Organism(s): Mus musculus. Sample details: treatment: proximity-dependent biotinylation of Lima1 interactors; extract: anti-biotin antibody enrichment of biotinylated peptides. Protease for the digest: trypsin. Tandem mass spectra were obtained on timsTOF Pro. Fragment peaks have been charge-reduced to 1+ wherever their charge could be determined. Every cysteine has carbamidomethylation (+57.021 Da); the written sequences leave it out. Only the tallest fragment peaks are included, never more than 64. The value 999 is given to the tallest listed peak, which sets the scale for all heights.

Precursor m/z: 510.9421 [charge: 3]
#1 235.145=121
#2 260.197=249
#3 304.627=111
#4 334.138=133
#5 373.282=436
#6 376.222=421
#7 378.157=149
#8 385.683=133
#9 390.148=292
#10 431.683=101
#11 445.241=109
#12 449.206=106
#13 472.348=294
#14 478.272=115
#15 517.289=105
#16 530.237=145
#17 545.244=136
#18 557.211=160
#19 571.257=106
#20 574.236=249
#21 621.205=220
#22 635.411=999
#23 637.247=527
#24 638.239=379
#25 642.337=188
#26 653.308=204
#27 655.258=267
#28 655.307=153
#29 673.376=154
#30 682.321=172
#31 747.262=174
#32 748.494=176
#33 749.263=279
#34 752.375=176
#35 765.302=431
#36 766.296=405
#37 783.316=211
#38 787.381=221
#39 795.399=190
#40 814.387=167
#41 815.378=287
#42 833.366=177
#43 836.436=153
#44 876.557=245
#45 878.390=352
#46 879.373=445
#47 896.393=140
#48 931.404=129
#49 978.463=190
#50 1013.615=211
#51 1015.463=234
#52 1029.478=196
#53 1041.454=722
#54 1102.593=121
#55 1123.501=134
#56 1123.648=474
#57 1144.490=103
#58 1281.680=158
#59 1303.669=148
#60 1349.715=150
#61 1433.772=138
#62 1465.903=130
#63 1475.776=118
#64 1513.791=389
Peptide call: QNM[Oxidation]QHQLYVILK - firm
Modifications: oxidation on M3
Elemental formula: C68H111N19O19S
Calculated mass: 1529.8024 Da
Explained intensity: 50%
Bond coverage: 8 of 11
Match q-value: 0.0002
Residues whose order the peaks leave open: Q1-M3, L11-K12
Annotation:
y2 260.197
y3 373.282
int LYV 376.222
b3 390.148
y4 472.348
b8(2+) 530.237
b9-NH3(2+) 571.257
y5 635.411
b5-H2O 637.247
b5-NH3 638.239
b5 655.258
y6 748.494
b6-H2O 765.302
b6-NH3 766.296
b6 783.316
y7 876.557
b7-H2O 878.390
b7-NH3 879.373
b7 896.393
y8 1013.615
b8-H2O 1041.454